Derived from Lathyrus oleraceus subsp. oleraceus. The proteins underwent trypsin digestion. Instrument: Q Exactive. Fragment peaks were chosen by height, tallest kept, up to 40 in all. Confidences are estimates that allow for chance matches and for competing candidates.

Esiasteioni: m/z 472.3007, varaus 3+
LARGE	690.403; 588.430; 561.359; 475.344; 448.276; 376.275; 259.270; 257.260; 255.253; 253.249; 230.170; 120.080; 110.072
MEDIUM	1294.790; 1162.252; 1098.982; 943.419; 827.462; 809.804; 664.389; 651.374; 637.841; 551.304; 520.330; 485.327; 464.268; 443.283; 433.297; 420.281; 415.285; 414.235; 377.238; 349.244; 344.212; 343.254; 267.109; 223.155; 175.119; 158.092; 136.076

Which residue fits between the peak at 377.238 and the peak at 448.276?
The residue matching the gap of 71.038 is alanine (A), residue mass 71.037.

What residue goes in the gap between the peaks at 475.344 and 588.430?
The two peaks differ by 113.086; this matches leucine or isoleucine (L/I), residue mass 113.084.

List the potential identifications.
(+229.16)-FALEHIVK(+229.16)
Confidence: secure
Also possible: n/a

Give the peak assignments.
376.275 [y1+] | 475.344 [y2+] | 588.430 [y3+] | 377.238 [b1+] | 448.276 [b2+] | 561.359 [b3+] | 690.403 [b4+] | 827.462 [b5+] | 414.235 [b5++] | 349.244 [a1+] | 420.281 [a2+] | 267.109 [int(EH)] | 110.072 [Imm-H] | 120.080 [Imm-F] | 230.170 [tag ion]

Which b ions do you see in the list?
b1, b2, b3, b4 and b5.

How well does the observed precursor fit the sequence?
The theoretical m/z is 472.2989, which gives an error of +3.7 ppm.